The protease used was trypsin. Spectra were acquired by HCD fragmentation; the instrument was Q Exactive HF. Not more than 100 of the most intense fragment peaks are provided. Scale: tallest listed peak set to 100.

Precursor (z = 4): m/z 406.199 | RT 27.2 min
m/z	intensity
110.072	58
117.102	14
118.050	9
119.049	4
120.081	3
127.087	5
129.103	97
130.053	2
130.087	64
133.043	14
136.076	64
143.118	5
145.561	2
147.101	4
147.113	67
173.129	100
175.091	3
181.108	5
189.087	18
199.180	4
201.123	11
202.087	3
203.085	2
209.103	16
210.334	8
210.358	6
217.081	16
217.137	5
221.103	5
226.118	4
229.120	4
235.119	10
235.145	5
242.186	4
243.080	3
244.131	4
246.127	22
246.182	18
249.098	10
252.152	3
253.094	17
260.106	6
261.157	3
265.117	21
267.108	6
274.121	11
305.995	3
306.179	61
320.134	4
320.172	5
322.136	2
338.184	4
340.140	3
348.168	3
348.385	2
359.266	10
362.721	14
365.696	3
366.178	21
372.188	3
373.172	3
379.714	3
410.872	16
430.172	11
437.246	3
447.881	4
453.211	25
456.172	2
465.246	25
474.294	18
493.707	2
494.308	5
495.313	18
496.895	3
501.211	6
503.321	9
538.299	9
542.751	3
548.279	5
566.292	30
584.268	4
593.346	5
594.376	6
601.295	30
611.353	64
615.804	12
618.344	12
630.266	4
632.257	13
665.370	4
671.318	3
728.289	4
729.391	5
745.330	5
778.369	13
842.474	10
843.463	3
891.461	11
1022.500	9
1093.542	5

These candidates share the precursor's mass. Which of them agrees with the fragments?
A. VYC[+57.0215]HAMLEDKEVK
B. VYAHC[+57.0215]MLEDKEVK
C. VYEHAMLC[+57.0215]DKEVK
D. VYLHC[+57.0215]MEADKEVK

Answer: C, VYEHAMLC[+57.0215]DKEVK. b and y ions with a match: 4 for A, 4 for B, 10 for C and 4 for D.

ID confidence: 99%
Identified fragments: 129.103 = y1-18; 147.113 = y1; 130.087 = y1-17; 136.076 = imm Y; 110.072 = imm H; 246.182 = y2; 410.872 = y10^3+; 133.043 = imm C(cam); 778.369 = y6; 618.344 = y5; 615.804 = y10^2+; 891.461 = y7; 430.172 = internal YEH; 1022.500 = y8; 503.321 = y4; 501.211 = internal YEHA; 1093.542 = y9; 235.145 = a2; 373.172 = internal DKE; 671.318 = y11-18^2+
Apparently also in the isolation window: SLHDLVK/2 at m/z 406.24, with 201.123 = b2; 338.184 = b3; 359.266 = y3; 453.211 = b4; 474.294 = y4; 566.292 = b5; 611.353 = y5